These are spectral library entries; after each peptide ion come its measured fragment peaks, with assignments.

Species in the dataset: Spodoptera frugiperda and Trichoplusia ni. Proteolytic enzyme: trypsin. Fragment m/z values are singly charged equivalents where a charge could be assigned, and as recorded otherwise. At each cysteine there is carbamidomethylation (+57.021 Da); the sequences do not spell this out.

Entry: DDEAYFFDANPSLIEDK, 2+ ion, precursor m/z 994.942
[110.072, 122];[120.081, 493] F immonium;[129.102, 202] y1-H2O;
[130.086, 109] y1-NH3;[133.061, 67];[136.076, 538] Y immonium;
[147.113, 223] y1;[167.082, 70] int. PS-H2O;[173.129, 73] int. SL-CO;
[175.119, 65];[185.056, 144];[185.092, 87] int. PS;
[199.180, 106] int. LI-CO;[201.087, 367] int. EA;[201.123, 71] int. SL;
[203.066, 232] a2;[207.113, 109] int. AY-CO;[227.176, 92] int. LI;
[231.061, 822] b2;[235.107, 144] int. AY;[245.076, 180] int. DE;
[262.140, 349] y2;[263.102, 76] int. FD;[265.118, 82];
[280.167, 140] int. PSL-H2O;[283.144, 215] int. YF-CO;[298.176, 239] int. PSL;
[311.139, 121] int. YF;[316.114, 274] int. DEA;[326.098, 85];
[332.107, 96] a3;[342.092, 112] b3-H2O;[360.104, 973] b3;
[373.172, 364] y3-H2O;[383.265, 95];[385.135, 72];
[391.183, 290] y3;[394.123, 85];[410.170, 100] int. FFD;
[411.261, 112] int. PSLI;[413.129, 233] b4-H2O;[426.166, 66];
[431.141, 818] b4;[462.149, 78];[478.146, 126];
[504.266, 417] y4;[533.189, 146];[540.304, 105] int. PSLIE;
[549.182, 86];[566.213, 66] a5;[578.217, 59];
[594.204, 116] b5;[617.351, 140] y5;[655.331, 184] int. PSLIED;
[783.427, 85] y7-H2O;[801.435, 999] y7;[915.480, 215] y8;
[986.515, 261] y9;[1069.521, 64];[1101.540, 295] y10;
[1103.525, 63];[1248.610, 408] y11;[1395.683, 330] y12;
[1986.975, 77]
Posterior probability: 0.99

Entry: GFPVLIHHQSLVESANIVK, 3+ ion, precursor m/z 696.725
[110.072, 138] H immonium;[120.081, 381] F immonium;[129.102, 207] y1-H2O;
[130.086, 122] y1-NH3;[136.076, 41];[147.113, 303] y1;
[169.134, 356];[175.119, 50];[177.102, 537] a2;
[197.129, 207];[199.181, 90];[200.140, 46];
[201.123, 71];[205.097, 60] b2;[216.098, 42];
[227.175, 54];[228.134, 62];[229.118, 110];
[246.181, 96] y2;[260.197, 157];[273.119, 43] int. SAN;
[275.125, 48];[310.212, 128] int. PVL;[317.218, 331];
[341.219, 92];[353.218, 125];[364.234, 42] int. LIH;
[381.213, 260];[410.240, 105];[430.302, 128];
[438.235, 999];[473.304, 37] y4;[523.325, 82];
[551.321, 44];[560.356, 46] int. PVLIH;[563.320, 73];
[631.378, 48] y6;[648.347, 58];[760.419, 68] y7;
[761.427, 81];[821.379, 38];[825.480, 42];
[859.488, 75] y8;[890.472, 37];[894.495, 66];
[912.505, 95];[938.477, 37];[977.504, 82];
[997.593, 45];[1007.586, 46];[1025.591, 80];
[1059.606, 72] y10;[1065.486, 58];[1187.663, 46] y11;
[1253.702, 65];[1324.722, 177] y12;[1329.692, 58];
[1340.732, 47];[1394.764, 49];[1461.781, 123] y13;
[1525.813, 128];[1687.949, 116] y15;[1787.014, 57] y16;
[1884.075, 67] y17
Posterior probability: 0.99

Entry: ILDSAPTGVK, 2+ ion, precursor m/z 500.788
[110.072, 118];[112.051, 41];[120.081, 325];
[129.102, 142] y1-H2O;[130.087, 70] y1-NH3;[136.076, 380];
[141.102, 65];[147.113, 145] y1;[155.118, 94];
[158.092, 56];[167.093, 147];[175.119, 375];
[181.097, 42];[183.113, 106];[199.108, 126];
[199.181, 999] a2;[200.139, 488];[201.124, 46];
[204.134, 72];[223.119, 118];[227.102, 91];
[227.175, 202] b2;[228.134, 51];[229.118, 45];
[234.145, 44];[235.108, 40];[235.144, 187];
[240.146, 75];[256.093, 52];[256.129, 89] int. SAP;
[266.161, 74];[273.156, 56];[294.155, 41];
[303.203, 146] y3;[305.181, 56];[317.218, 57];
[327.203, 140];[355.195, 233] int. PTGV;[388.192, 130];
[404.252, 46] y4;[421.185, 52];[454.274, 66];
[467.783, 240];[483.294, 83] y5-H2O;[485.283, 100];
[511.215, 46];[549.281, 74];[572.341, 121] y6;
[598.369, 48];[610.282, 52];[614.325, 75];
[628.294, 48];[659.373, 350] y7;[678.316, 59];
[695.420, 361];[706.388, 53];[711.378, 369];
[737.335, 40];[756.386, 133] y8-H2O;[774.396, 962] y8;
[805.457, 41];[887.483, 316] y9;[935.562, 458];
[999.558, 225]
Posterior probability: 0.99

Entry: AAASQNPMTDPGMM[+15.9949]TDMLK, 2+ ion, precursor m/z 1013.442
[115.087, 81] a2;[129.102, 84] y1-H2O;[130.086, 55] y1-NH3;
[136.076, 81];[141.066, 59];[143.082, 234] b2;
[147.113, 130] y1;[156.077, 55];[159.077, 95];
[169.097, 104];[175.119, 98];[195.076, 63];
[198.087, 76];[201.105, 58];[203.103, 70];
[212.103, 77];[214.119, 234] b3;[216.098, 237];
[226.083, 82];[229.099, 89];[231.097, 97];
[243.109, 115];[257.124, 59];[269.125, 86] int. ASQ-H2O;
[283.140, 102] b4-H2O;[287.135, 78] int. ASQ;[301.150, 152] b4;
[313.114, 92];[323.134, 79];[330.142, 155] int. SQN;
[340.162, 106] int. QNP;[368.155, 83];[391.238, 59] y3;
[401.180, 57] int. ASQN;[411.198, 76] b5-H2O;[429.210, 86] b5;
[445.174, 190] int. PMTD;[472.214, 54];[481.205, 91];
[498.230, 75];[508.217, 96];[526.223, 187] b6-NH3;
[533.269, 56];[541.214, 74];[543.250, 160] b6;
[585.233, 72];[607.314, 70] y5;[627.287, 171];
[649.225, 115];[690.348, 70] y6-CH4SO;[691.283, 184];
[754.343, 103] y6;[893.358, 59];[957.451, 62];
[975.461, 999] y9-CH4SO;[996.518, 56];[1021.451, 67] y9-H2O;
[1039.460, 968] y9;[1090.486, 78] y10-CH4SO;[1154.490, 119] y10;
[1191.539, 79] y11-CH4SO;[1255.531, 121] y11;[1419.629, 344] y13-CH4SO;
[1483.630, 279] y13
Posterior probability: 0.90
Also possible: AAASQNPMTDPGM[+15.9949]MTDMLK (confidence 0.10)

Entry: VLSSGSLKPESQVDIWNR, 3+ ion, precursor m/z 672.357
[110.072, 185];[120.081, 164];[129.102, 617];
[130.087, 78];[136.076, 93];[143.118, 111];
[147.113, 143];[171.113, 79];[173.129, 79] int. LS-CO;
[175.072, 40] int. SS;[175.119, 139] y1;[183.056, 41];
[183.149, 52];[185.165, 725] a2;[187.144, 126];
[199.180, 37];[201.123, 107] int. LS;[204.135, 105];
[209.104, 45];[212.103, 40];[213.160, 282] b2;
[214.082, 52] int. SSG-H2O;[215.139, 64];[232.093, 60] int. SSG;
[240.134, 46] int. GSL-H2O;[242.186, 85] int. LK;[255.171, 49];
[258.145, 68] int. GSL;[283.104, 41];[301.118, 112];
[319.125, 99] int. SSGS;[322.188, 40];[332.135, 40];
[351.204, 112];[363.188, 47];[386.199, 71];
[396.136, 41];[404.216, 70];[414.199, 126];
[432.211, 77];[440.146, 41];[475.241, 81] y3;
[528.168, 39];[545.292, 62];[556.165, 67];
[587.294, 190];[588.325, 263] y4;[642.336, 61];
[655.362, 40];[703.353, 179] y5;[756.389, 119];
[788.467, 120];[791.375, 67];[802.415, 101] y6;
[819.378, 242];[861.426, 58];[974.503, 47];
[1017.511, 88] y8;[1226.587, 55] y10-NH3;[1243.607, 999] y10;
[1279.625, 47];[1371.707, 140] y11;[1572.844, 44];
[1802.902, 160] y16
Posterior probability: 0.99